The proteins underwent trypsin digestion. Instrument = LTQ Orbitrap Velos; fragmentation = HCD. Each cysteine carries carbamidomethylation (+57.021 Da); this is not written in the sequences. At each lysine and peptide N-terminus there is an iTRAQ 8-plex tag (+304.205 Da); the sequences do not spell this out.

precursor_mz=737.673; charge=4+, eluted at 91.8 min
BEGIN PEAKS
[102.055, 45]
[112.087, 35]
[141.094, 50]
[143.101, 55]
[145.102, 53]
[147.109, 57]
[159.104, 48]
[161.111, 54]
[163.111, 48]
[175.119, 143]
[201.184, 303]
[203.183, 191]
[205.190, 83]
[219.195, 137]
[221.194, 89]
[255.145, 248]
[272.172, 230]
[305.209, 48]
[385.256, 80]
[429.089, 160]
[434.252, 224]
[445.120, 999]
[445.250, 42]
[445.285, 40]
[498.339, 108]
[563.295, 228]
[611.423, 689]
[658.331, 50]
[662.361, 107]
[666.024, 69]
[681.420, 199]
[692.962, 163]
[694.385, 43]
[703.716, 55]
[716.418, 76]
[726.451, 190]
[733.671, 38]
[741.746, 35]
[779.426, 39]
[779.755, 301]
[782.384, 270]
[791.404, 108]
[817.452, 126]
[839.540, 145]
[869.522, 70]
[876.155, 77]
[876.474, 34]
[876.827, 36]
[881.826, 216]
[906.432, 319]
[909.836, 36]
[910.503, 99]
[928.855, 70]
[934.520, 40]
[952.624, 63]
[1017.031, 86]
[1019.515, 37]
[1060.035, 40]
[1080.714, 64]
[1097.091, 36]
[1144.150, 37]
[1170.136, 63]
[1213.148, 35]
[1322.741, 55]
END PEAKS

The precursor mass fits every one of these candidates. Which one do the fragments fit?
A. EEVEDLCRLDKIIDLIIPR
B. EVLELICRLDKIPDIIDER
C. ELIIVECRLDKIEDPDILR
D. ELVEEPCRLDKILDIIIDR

EEVEDLCRLDKIIDLIIPR, choice A. For the b and y ions, the match counts are 21 for A, 3 for B, 2 for C and 2 for D.

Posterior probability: 99%
Labelled peaks:
611.423 → y5
906.432 → b5
779.755 → b14^3+
782.384 → b10^2+
255.145 → y2-NH3
272.172 → y2
563.295 → b2
434.252 → b1
681.420 → y14^3+
726.451 → y6
692.962 → y9^2+
839.540 → y7
175.119 → y1
817.452 → b15^3+
498.339 → y4
791.404 → b4
662.361 → b3
385.256 → y3
666.024 → b11^3+
952.624 → y8
703.716 → b12^3+
305.209 → whole tag
102.055 → imm E
1019.515 → b6
112.087 → imm R-NH3